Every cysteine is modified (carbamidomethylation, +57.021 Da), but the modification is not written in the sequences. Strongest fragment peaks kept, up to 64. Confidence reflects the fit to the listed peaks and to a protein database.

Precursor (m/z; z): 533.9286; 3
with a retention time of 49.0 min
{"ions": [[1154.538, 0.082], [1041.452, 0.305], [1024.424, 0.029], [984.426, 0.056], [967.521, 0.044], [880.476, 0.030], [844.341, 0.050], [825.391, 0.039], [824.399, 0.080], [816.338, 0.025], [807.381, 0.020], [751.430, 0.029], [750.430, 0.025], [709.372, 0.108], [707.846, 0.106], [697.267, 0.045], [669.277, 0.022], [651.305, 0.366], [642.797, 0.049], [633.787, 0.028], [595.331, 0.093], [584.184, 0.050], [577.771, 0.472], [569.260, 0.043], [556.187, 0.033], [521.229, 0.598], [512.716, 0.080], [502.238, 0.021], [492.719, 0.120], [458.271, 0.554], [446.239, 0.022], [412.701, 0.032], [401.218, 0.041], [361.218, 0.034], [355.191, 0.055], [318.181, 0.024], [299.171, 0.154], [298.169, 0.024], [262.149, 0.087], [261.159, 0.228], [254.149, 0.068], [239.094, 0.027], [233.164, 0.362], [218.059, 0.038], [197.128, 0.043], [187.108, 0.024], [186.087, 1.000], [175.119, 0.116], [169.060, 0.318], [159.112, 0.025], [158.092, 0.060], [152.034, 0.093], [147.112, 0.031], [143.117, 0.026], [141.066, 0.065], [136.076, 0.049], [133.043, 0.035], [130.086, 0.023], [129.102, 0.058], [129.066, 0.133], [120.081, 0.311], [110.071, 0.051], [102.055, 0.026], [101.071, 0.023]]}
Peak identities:
- 175.119: y1+
- 262.149: y2+
- 361.218: y3+
- 458.271: y4+
- 595.331: y5+
- 298.169: y5++
- 709.372: y6+
- 355.191: y6++
- 824.399: y7+
- 412.701: y7++
- 984.426: y8+
- 492.719: y8++
- 1041.452: y9+
- 521.229: y9++
- 1154.538: y10+
- 577.771: y10++
- 651.305: y11++
- 707.846: y12++
- 186.087: b2+
- 299.171: b3+
- 446.239: b4+
- 807.381: y7-NH3+
- 1024.424: y9-NH3+
- 512.716: y9-NH3++
- 569.260: y10-NH3++
- 642.797: y11-NH3++
- 169.060: b2-NH3+
- 158.092: a2+
- 159.112: int. VS-CO
- 187.108: int. VS
- 197.128: int. PV
- 218.059: int. GC
- 233.164: int. IF-CO
- 261.159: int. IF
- 318.181: int. FLG
- 101.071: Q immonium
- 110.071: H immonium
- 120.081: F immonium
- 133.043: C(cam) immonium
Suggested sequence: GQIFLGCDNHPVSR [99%]
Mods: only the fixed ones
Elemental formula: C68H106N22O21S
Explained intensity: 85%
Neutral mass: 1598.764 Da
Residues the ladder does not order: G1-Q2

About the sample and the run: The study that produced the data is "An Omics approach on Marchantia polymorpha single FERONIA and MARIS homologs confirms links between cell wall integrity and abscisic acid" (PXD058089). Material from Marchantia polymorpha was analysed. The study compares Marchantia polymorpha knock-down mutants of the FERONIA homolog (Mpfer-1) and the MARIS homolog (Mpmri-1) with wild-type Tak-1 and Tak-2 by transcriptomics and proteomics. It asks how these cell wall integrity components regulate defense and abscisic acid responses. Sample details: run type: fraction series; material: thallus with rhizoids; pooled conditions: Tak-1, Tak-2, Mpfer-1, Mpmri-1; extract: strong cation exchange fractionation; fraction: SCX fraction 8. Enzyme used for proteolysis: trypsin. Acquisition details: instrument Q Exactive Plus, fragmentation HCD.